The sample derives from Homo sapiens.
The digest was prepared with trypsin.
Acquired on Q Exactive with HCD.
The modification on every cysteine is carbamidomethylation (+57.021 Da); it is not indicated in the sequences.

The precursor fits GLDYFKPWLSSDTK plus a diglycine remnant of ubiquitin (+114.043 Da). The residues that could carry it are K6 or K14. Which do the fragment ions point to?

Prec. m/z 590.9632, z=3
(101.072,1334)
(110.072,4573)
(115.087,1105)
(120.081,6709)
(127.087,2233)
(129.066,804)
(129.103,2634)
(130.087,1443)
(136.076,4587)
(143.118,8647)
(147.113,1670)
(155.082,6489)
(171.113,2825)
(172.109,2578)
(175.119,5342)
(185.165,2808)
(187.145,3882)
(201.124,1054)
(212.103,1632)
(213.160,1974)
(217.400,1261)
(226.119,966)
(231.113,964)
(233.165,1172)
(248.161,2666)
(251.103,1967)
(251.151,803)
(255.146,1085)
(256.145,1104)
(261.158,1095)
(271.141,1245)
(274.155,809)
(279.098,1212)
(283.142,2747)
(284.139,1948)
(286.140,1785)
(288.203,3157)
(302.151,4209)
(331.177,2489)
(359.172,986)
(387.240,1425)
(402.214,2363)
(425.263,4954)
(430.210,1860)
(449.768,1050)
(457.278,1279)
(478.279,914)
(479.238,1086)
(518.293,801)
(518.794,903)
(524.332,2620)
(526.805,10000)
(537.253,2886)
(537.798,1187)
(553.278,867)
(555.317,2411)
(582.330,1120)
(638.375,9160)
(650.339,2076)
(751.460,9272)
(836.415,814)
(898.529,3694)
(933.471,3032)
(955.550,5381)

Answer: K6 (GLDYFK[GG]PWLSSDTK). When tested against y2 at 248.161, y5 at 537.253 and y8 at 933.471, the placement at K6 holds and the placement at K14 does not.

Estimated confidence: secure, 99%
Assigned peaks:
m/z 120.081: immonium F
m/z 129.103: y1-H2O
m/z 130.087: y1-NH3
m/z 136.076: immonium Y
m/z 143.118: a2
m/z 147.113: y1
m/z 171.113: b2
m/z 248.161: y2
m/z 286.140: b3
m/z 537.253: y5
m/z 553.278: int. YFK[GG]
m/z 650.339: y6
m/z 836.415: y7
m/z 933.471: y8